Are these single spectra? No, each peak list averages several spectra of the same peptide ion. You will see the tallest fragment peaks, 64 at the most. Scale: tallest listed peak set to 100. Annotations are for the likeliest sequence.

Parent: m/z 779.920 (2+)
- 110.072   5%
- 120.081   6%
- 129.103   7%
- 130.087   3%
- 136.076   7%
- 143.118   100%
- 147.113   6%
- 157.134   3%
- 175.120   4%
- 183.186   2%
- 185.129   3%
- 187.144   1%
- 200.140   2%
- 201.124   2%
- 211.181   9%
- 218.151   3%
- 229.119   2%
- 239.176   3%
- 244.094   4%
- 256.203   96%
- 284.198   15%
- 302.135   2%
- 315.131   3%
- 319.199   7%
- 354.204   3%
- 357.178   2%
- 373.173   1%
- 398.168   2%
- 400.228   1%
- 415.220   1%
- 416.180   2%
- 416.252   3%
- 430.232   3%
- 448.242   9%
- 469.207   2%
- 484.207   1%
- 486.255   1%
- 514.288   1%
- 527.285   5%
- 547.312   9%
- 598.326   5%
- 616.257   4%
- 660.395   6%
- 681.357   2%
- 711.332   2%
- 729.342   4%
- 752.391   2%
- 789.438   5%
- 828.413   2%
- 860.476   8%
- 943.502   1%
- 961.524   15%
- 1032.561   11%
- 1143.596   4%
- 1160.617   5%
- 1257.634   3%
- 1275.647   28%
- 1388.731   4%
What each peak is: [(147.113, "y1 +K"), (218.151, "y2 +A"), (319.199, "y3 +T"), (448.242, "y4 +E"), (547.312, "y5 +V"), (660.395, "y6 +I"), (789.438, "y7 +E"), (860.476, "y8 +A"), (961.524, "y9 +T"), (1032.561, "y10 +A"), (1160.617, "y11 +Q"), (1275.647, "y12 +D"), (1388.731, "y13 +I"), (284.198, "b2 +[+57.0215]-LI"), (527.285, "b4 +DQ"), (598.326, "b5 +A"), (129.103, "y1-H2O"), (130.087, "y1-NH3"), (200.140, "y2-H2O"), (201.124, "y2-NH3"), (430.232, "y4-H2O"), (1143.596, "y11-NH3"), (1257.634, "y12-H2O"), (681.357, "b6-H2O"), (752.391, "b7-H2O"), (143.118, "a1"), (256.203, "a2"), (229.119, "ID internal"), (244.094, "DQ internal"), (302.135, "TAE internal"), (315.131, "DQA internal"), (357.178, "IDQ internal"), (373.173, "ATAE internal"), (415.220, "TAEI internal"), (416.180, "DQAT internal")]
Rank 1: [+57.0215]-LIDQATAEIVETAK
Est. probability: 99%
Runners-up: -
Cleavages seen: 13 of 13
Taxon: Escherichia coli
Order not fixed by the main ion series: none

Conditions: The sample originates from Escherichia coli. Fragmentation = HCD.